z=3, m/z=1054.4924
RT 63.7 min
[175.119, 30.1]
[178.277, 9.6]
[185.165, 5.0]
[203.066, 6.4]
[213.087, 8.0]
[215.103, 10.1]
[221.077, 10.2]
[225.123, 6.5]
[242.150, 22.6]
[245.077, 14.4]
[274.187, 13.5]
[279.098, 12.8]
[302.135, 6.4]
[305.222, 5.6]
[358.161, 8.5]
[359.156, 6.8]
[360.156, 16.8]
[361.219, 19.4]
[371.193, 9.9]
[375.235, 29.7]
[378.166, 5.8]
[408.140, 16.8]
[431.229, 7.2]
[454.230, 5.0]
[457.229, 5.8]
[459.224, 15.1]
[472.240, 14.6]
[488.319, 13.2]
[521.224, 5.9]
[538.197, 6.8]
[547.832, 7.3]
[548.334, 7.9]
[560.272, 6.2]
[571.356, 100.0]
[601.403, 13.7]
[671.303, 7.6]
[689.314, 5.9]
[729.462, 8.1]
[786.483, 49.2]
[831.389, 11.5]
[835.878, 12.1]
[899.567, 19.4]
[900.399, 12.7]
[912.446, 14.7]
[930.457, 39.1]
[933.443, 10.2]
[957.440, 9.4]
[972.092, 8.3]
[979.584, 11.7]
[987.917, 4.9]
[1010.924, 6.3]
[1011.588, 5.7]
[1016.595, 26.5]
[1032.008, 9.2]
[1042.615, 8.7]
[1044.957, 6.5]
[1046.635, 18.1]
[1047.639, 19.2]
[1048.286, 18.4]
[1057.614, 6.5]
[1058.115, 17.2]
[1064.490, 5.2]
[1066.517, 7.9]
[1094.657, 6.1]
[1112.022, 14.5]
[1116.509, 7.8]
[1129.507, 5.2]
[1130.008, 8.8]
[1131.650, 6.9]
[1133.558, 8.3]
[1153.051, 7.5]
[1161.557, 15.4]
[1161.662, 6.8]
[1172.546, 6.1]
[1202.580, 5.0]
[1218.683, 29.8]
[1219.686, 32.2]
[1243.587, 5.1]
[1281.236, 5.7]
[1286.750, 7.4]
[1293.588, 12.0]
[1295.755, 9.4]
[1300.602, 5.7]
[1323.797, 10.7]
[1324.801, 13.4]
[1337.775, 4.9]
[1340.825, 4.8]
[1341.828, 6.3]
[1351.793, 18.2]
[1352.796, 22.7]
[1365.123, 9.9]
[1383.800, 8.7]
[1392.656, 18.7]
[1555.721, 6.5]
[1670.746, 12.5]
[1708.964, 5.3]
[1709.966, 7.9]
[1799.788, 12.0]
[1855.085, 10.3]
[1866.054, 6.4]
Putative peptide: LQETPDFVPDGQTPHSISLC(cam)VYDELVDS (prob. 90%)
Modifications: carbamidomethylation on C20 | Elemental formula: C138H209N33O50S | Error: +0.2 ppm | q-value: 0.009 | Specificity: one end was not made by the enzyme | Order taken from the database: L1-Q2, P5-F7, P9-L19, Y22-D23, L25-V26, D27-S28
Identified fragments: y2 at 221.077 | y20 2+ at 1116.509 | b2 at 242.150 | b3 at 371.193 | b4 at 472.240 | b7 at 831.389 | b8 at 930.457 | b19 2+ at 1032.008 | b20 2+ at 1112.022 | b21 2+ at 1161.557 | b23 2+ at 1300.602 | b24 2+ at 1365.123 | y2-H2O at 203.066 | y3-H2O at 302.135 | b2-NH3 at 225.123 | b4-H2O at 454.230 | b8-H2O at 912.446 | b21-NH3 2+ at 1153.051

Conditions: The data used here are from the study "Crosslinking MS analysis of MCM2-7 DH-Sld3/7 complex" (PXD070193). In terms of species, the sample is from Saccharomyces cerevisiae. Experimental condition: run type: fraction series; material: purified MCM2-7 double hexamer-Sld3/Sld7 protein complex; treatment: BS3 crosslinking; dose: 5 mM BS3; extract: tryptic peptides, size exclusion enriched crosslinked peptides; fraction: SEC fraction 6. Proteins were digested with trypsin. Data were collected on Orbitrap Fusion Lumos.